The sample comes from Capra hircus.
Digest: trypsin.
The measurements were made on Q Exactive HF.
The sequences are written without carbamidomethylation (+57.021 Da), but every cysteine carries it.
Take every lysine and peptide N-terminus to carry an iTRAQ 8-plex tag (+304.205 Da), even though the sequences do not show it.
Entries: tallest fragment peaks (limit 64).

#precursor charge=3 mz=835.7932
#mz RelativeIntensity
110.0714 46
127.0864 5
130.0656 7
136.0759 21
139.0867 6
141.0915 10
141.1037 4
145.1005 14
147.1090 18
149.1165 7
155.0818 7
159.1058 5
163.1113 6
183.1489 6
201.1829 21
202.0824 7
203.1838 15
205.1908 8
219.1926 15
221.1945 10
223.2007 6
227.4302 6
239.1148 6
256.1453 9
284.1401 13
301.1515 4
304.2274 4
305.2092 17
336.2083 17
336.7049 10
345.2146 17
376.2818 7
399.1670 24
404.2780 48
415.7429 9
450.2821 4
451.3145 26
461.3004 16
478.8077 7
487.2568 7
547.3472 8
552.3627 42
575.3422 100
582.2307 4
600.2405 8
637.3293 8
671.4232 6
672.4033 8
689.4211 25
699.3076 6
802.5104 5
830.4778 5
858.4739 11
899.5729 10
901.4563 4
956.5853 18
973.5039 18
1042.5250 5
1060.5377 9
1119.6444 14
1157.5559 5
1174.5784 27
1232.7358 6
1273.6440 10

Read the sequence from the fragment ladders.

The precursor at m/z 835.7932, charge 3+, has a neutral mass of 2504.358 Da.

The y series is read from the C-terminus and starts from water plus a proton (19.018):
y1 451.3145: +432.2967 = K(+304.21)
y2 552.3627: +101.0482 = T
y3 689.4211: +137.0584 = H
y4 802.5104: +113.0893 = L/I
y5 899.5729: +97.0625 = P
y6 956.5853: +57.0124 = G
y7 1119.6444: +163.0591 = Y
y8 1232.7358: +113.0914 = L/I
Intact peptide (MH+) less the final y ion: 1272.63 = unidentified residues

b ladder, starting at 1.007 for a proton, read from the N-terminus:
b1 404.2780: +403.2707 = V with the terminal +304.21
b2 461.3004: +57.0224 = G
b3 575.3422: +114.0418 = N
b4 672.4033: +97.0611 = P
b5 858.4739: +186.0706 = W
b6 973.5039: +115.0300 = D
b7 1060.5377: +87.0338 = S
b8 1174.5784: +114.0407 = N
b9 1273.6440: +99.0656 = V

Record: peptide VGNPWDSNVLYGPLHTK, matched; mass 2504.364 Da, calculated. The mass differences alone cannot distinguish L from I.

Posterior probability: 0.99
Fragment assignments: {"110.0714": "imm H", "127.0864": "int(GP-CO)", "136.0759": "imm Y", "155.0818": "int(GP)", "202.0824": "int(SN)", "239.1148": "int(HT)", "256.1453": "int(PW-CO)", "284.1401": "int(PW)", "301.1515": "int(SNV)", "305.2092": "tag ion", "336.2083": "y3-H2O++", "336.7049": "y3-NH3++", "345.2146": "y3++", "376.2818": "a1", "399.1670": "int(PWD)", "404.2780": "b1", "450.2821": "y5++", "451.3145": "y1", "461.3004": "b2", "547.3472": "a3", "552.3627": "y2", "575.3422": "b3", "600.2405": "int(PWDSN)", "671.4232": "y3-H2O", "672.4033": "b4", "689.4211": "y3", "699.3076": "int(PWDSNV)", "802.5104": "y4", "830.4778": "a5", "858.4739": "b5", "899.5729": "y5", "956.5853": "y6", "973.5039": "b6", "1042.5250": "b7-H2O", "1060.5377": "b7", "1119.6444": "y7", "1157.5559": "b8-NH3", "1174.5784": "b8", "1232.7358": "y8", "1273.6440": "b9"}